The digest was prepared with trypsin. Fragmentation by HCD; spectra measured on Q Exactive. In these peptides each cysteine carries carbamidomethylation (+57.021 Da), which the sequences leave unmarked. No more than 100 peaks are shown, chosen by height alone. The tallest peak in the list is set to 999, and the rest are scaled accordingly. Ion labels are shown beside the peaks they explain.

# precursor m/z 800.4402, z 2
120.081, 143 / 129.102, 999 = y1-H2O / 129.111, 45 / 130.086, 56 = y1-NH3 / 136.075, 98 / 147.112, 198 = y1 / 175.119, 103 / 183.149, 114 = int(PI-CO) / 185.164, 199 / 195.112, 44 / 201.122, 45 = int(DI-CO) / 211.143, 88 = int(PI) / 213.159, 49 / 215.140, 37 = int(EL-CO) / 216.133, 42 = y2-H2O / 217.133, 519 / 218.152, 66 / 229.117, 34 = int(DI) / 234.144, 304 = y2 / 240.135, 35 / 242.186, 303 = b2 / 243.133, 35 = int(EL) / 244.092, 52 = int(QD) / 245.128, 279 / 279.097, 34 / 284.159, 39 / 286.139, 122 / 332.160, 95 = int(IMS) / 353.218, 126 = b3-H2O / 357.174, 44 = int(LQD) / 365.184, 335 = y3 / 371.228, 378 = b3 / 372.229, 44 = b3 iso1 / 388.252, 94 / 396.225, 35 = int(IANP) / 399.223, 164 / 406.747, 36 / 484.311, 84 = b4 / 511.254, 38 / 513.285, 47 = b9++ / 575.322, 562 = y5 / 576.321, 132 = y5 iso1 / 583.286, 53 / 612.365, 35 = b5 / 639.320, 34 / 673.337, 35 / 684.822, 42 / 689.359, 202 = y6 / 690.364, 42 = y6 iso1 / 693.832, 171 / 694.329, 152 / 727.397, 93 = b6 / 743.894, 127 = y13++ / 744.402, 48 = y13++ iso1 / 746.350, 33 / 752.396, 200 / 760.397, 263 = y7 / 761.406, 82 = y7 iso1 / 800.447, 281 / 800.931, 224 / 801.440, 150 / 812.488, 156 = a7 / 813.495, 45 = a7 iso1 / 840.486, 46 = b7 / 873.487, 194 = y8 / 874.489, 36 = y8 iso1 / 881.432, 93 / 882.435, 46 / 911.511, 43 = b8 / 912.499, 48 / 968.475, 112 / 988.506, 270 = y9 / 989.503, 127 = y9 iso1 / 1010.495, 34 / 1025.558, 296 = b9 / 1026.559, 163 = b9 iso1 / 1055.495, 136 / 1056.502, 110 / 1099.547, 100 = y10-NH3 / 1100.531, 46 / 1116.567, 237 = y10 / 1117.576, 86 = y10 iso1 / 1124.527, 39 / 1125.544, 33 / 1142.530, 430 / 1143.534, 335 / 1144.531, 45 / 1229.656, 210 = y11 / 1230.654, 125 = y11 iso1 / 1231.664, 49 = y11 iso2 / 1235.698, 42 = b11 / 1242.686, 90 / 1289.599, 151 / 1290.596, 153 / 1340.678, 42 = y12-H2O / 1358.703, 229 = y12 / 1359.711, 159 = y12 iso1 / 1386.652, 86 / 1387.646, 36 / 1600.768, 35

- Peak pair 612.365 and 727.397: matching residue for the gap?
  Subtraction gives 115.032, which matches the residue mass of aspartate (D) (115.027).

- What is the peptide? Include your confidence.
  LKELQDIANPIMSK
Match probability: 0.99
Alternative assignments: n/a

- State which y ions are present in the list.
  y1, y2, y3, y5, y6, y7, y8, y9, y10, y11, y12 and y13.

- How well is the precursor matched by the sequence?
  The calculated m/z comes out at 800.4424, for an error of -2.7 ppm.